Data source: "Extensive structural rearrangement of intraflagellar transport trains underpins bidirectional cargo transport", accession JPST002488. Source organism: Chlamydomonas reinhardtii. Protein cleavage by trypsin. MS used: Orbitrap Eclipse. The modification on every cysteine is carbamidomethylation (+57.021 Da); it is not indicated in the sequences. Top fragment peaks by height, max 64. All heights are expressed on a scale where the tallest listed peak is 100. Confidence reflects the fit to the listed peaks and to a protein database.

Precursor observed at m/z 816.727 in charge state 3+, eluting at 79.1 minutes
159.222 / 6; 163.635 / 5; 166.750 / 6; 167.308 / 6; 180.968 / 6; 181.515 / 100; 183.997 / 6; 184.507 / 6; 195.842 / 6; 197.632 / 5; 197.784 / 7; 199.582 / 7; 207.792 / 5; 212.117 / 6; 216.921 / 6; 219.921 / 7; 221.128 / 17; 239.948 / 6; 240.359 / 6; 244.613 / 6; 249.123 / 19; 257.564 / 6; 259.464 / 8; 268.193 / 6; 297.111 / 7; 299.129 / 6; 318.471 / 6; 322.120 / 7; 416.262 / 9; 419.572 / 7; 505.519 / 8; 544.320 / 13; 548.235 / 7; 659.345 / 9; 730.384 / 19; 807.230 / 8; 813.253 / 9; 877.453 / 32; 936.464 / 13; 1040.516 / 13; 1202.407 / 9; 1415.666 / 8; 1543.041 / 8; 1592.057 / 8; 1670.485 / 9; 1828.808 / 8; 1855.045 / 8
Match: TFTDVTTAVATDANYFADQQLR, very likely
Modified residues: none | Molecular formula: C107H162N28O38 | Calculated mass: 2447.1605 Da | Bond coverage: 8 of 21 | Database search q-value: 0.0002
Explained peaks: 416.262 (y3), 544.320 (y4), 659.345 (y5), 730.384 (y6), 877.453 (y7), 1040.516 (y8), 249.123 (b2), 936.464 (b9), 221.128 (a2)